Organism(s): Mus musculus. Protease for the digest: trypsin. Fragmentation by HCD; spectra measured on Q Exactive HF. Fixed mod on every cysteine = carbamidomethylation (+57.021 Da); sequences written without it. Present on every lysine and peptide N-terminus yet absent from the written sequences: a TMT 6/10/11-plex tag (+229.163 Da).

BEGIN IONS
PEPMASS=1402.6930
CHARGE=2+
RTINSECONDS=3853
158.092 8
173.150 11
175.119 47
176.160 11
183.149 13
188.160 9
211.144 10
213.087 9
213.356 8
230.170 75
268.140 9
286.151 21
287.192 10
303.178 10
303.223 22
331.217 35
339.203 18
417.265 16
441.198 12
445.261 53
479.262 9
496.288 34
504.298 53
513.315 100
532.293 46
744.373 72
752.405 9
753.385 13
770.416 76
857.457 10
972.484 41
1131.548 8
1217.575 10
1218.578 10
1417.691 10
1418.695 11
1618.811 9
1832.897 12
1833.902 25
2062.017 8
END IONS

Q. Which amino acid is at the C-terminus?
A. It is arginine (R).

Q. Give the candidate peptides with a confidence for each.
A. TNSPDLDSQSLSLSSGTDQEPLQR
Confidence in the match: firm

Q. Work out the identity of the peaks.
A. 513.315 y4, 770.416 y6, 230.170 tag ion, 744.373 b5, 504.298 a3, 445.261 b2, 175.119 y1, 532.293 b3, 972.484 b7, 331.217 b1, 496.288 y4-NH3, 1833.902 y17 M+1, 303.223 a1, 286.151 y2-NH3, 339.203 int. PLQ, 417.265 a2, 183.149 int. PL-CO, 753.385 y6-NH3, 1832.897 y17, 441.198 int. PDLD, 1418.695 y13 M+1, 1218.578 y11 M+1, 211.144 int. PL, 1217.575 y11, 1417.691 y13, 857.457 b6, 303.178 y2, 752.405 y6-H2O, 213.087 int. PD, 158.092 y1-NH3

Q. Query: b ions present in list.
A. b1, b2, b3, b5, b6 and b7.

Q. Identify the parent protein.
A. Actin-binding LIM protein 2 (Ablim2, Q8BL65), residues 475 to 498.

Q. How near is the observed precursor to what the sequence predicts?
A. Calc. m/z 1402.6910, error +1.4 ppm.

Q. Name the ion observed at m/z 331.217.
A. That's b1 at m/z 331.217, in other words the first residue (T), charge 1+.